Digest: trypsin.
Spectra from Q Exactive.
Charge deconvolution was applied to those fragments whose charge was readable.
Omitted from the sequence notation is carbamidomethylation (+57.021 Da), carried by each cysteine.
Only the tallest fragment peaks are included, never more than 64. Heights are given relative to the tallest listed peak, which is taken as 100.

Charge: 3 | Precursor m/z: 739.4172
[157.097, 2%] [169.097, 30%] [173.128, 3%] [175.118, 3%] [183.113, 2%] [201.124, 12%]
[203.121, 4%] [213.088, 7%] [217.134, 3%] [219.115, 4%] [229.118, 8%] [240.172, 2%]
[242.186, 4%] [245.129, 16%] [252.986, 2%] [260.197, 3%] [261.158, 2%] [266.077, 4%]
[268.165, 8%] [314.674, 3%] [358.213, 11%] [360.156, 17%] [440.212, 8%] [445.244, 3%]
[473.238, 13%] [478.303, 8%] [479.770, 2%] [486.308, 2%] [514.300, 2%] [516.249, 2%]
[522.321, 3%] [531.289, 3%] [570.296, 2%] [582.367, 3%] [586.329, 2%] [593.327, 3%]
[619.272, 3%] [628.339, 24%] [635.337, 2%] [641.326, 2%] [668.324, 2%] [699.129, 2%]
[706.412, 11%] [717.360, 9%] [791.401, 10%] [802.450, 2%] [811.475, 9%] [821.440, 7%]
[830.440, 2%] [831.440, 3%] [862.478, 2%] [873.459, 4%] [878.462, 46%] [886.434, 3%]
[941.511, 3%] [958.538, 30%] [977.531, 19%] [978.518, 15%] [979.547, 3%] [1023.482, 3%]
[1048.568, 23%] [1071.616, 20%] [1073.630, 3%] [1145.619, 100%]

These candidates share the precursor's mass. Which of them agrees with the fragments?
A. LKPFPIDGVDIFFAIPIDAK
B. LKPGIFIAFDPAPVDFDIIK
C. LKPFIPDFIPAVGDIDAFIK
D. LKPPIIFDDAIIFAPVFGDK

(C)

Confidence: 99%
Ions assigned: 1145.62 = y_11; 878.46 = y_8; 169.10 = PA internal; 958.54 = b_8; 1048.57 = y_10; 1071.62 = b_9; 977.53 = y_9; 360.16 = PDF internal; 245.13 = PF internal; 473.24 = FIPD internal; 201.12 = DI-CO internal; 706.41 = y_6; 358.21 = PFI internal; 811.48 = b_7; 717.36 = PFIPDF internal; 268.17 = PAV internal; 440.21 = PAVGD internal; 478.30 = y_4; 229.12 = DI internal; 213.09 = PD internal; 821.44 = y_7; 242.19 = b_2; 593.33 = y_5; 217.13 = PF-CO internal; 941.51 = b_8-NH3; 582.37 = b_5-NH3; 260.20 = y_2; 479.77 = b_8++; 486.31 = b_4; 641.33 = PDFIPA internal; 570.30 = PFIPD internal; 261.16 = FI internal; 157.10 = VG internal